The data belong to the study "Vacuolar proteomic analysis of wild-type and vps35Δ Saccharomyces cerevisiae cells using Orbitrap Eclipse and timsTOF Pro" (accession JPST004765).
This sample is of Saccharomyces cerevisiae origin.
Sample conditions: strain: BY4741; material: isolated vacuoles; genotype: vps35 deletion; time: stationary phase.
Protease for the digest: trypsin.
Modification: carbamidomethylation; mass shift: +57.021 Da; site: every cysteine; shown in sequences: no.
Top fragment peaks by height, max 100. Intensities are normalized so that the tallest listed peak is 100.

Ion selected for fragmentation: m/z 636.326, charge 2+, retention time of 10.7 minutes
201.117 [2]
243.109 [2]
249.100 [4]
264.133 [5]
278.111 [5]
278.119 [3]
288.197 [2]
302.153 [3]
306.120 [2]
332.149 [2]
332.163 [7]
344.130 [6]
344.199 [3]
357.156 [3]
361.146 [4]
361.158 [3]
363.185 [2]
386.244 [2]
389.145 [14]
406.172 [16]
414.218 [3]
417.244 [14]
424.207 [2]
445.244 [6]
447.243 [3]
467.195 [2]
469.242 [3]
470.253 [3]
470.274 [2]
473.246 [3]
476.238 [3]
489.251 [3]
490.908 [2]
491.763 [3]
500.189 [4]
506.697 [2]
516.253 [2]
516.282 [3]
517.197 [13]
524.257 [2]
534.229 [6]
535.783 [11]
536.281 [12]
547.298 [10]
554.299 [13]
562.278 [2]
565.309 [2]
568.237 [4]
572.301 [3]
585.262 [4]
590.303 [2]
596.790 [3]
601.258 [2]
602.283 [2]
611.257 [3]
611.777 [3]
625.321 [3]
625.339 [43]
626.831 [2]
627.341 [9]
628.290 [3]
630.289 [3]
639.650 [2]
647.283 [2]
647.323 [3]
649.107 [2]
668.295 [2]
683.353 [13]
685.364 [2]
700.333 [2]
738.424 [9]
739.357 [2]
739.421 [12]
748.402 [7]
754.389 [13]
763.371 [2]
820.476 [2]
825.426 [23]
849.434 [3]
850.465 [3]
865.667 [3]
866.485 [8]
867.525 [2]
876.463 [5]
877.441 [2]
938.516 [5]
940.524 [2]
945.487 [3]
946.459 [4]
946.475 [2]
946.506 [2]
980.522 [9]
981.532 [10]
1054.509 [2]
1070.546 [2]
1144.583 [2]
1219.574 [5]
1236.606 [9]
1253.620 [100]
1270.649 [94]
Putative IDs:
- QYNQLAHELR	near certain
PTMs: none
Theoretical neutral mass: 1270.6418 Da
Intensity explained: 27%
Cleavages seen: 8 of 9
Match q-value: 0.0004
Protein's organism: Saccharomyces cerevisiae
Measured neutral mass: 1270.637 Da
Identified fragments: 264.133 a2 | 288.197 y2 | 389.145 b3-NH3 | 406.172 b3 | 417.244 y3 | 517.197 b4-NH3 | 534.229 b4 | 536.281 y4-H2O | 554.299 y4 | 572.301 y9++ | 625.339 y5 | 630.289 b5-NH3 | 647.323 b5 | 700.333 b6-H2O | 738.424 y6 | 866.485 y7 | 980.522 y8 | 981.532 y8 iso1